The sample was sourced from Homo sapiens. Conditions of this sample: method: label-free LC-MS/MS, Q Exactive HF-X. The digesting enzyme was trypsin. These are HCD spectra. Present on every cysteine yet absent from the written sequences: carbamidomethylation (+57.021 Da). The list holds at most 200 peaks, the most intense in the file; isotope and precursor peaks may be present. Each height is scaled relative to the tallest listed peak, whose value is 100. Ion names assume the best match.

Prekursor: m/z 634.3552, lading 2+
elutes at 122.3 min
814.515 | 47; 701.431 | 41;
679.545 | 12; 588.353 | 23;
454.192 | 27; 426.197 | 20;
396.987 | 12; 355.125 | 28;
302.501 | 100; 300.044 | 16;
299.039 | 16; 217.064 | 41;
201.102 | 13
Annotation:
701.431 → y6+
814.515 → y7+
355.125 → b4+
454.192 → b5+
426.197 → a5+
Best candidate: (pyro)-QADGVLLQAITR
Probability: 90%
Precursor mass error: +2.1 ppm | Share of listed intensity explained: 41% | Backbone bonds with an ion: 3 of 11 | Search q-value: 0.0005 | Protein's organism: Homo sapiens | Measured neutral mass: 1266.696 Da